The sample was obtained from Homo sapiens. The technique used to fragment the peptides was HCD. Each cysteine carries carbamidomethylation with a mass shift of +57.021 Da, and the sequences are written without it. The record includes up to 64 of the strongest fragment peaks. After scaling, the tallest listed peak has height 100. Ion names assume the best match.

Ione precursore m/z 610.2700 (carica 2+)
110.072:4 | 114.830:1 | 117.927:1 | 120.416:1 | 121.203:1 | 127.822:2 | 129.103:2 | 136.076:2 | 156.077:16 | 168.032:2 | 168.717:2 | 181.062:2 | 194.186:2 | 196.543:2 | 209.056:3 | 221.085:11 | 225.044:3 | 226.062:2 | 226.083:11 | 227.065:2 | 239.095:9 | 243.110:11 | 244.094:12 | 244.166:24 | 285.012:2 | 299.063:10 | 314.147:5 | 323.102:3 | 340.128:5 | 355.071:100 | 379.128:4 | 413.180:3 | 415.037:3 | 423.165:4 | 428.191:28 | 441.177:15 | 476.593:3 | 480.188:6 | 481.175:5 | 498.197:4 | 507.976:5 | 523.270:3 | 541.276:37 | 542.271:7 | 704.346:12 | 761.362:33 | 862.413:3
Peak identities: {"156.077": "y1", "243.110": "y2", "314.147": "y3", "428.191": "y4", "541.276": "y5", "704.346": "y6", "761.362": "y7", "862.413": "y8", "244.094": "b2", "523.270": "y5-18", "226.083": "b2-18", "227.065": "b2-17", "340.128": "b3-18", "441.177": "b4-18", "498.197": "b5-18", "110.072": "H immonium", "136.076": "Y immonium"}
Proposed peptide: ENNTGYINASH
ID confidence: near certain, 99%
Runners-up: none close
Matched intensity: 48%
Measured neutral mass: 1218.525 Da